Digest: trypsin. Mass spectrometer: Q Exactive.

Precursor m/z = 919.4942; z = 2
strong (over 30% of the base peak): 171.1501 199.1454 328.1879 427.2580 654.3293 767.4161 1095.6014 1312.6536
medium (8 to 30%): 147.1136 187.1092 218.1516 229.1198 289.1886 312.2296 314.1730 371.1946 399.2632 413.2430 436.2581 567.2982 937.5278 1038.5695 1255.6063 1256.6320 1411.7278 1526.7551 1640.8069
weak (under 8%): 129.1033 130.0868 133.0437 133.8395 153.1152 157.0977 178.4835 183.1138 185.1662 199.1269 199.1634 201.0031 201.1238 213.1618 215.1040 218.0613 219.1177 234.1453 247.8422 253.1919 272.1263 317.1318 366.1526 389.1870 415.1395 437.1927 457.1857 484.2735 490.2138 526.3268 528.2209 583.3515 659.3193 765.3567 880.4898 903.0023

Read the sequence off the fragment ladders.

The neutral mass of the precursor (m/z 919.4942, 2+) is 1836.974 Da.

y-ion ladder, read starting at the C-terminus, from H2O plus a proton (19.018):
y1 147.1136: +128.0958 = K
y2 218.1516: +71.0380 = A
y3 289.1886: +71.0370 = A
y4 436.2581: +147.0695 = F
y5 567.2982: +131.0401 = M
y6 654.3293: +87.0311 = S
y7 767.4161: +113.0868 = L/I
y8 880.4898: +113.0737 = L/I
y9 937.5278: +57.0380 = G
y10 1038.5695: +101.0417 = T
y11 1095.6014: +57.0319 = G
y13 1312.6536: +217.0522 = a gap (could be C(+57.02) + G, in either order)
y14 1411.7278: +99.0742 = V
y15 1526.7551: +115.0273 = D
Subtracting the last y ion from MH+: 311.23 = a gap, not read here

Starting from a proton (1.007), the b series reads from the N-terminus:
b2 199.1454: +198.1381 = a gap consistent with V + V
b3 312.2296: +113.0842 = L/I
b4 427.2580: +115.0284 = D
b5 526.3268: +99.0688 = V
b6 583.3515: +57.0247 = G

Joining the ladders at b 583.3515 and y 1095.6014: 160.04 = C(+57.02)

These singly charged ions give only part of the sequence: (198.1381 Da)LDVGC(+57.02)GTGLLSMFAAK. L = Leu or Ile.

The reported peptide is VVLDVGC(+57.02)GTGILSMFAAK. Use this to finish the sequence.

VV weighs 198.137, for the gap of 198.1381.
Total: 1836.948 Da calculated, 1836.974 Da from the precursor.

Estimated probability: 99%
Peaks accounted for:
147.1136: y1+
218.1516: y2+
289.1886: y3+
436.2581: y4+
567.2982: y5+
654.3293: y6+
767.4161: y7+
880.4898: y8+
937.5278: y9+
1038.5695: y10+
1095.6014: y11+
1312.6536: y13+
1411.7278: y14+
1526.7551: y15+
199.1454: b2+
312.2296: b3+
427.2580: b4+
526.3268: b5+
583.3515: b6+
129.1033: y1-H2O+
130.0868: y1-NH3+
201.1238: y2-NH3+
171.1501: a2+
399.2632: a4+
157.0977: internal VG
185.1662: internal VL-CO
187.1092: internal DV-CO
213.1618: internal VL
215.1040: internal DV
218.0613: internal GC(+57.02)
229.1198: internal LD
272.1263: internal DVG
317.1318: internal VGC(+57.02)
328.1879: internal VLD
366.1526: internal SMF
133.0437: immonium C(cam)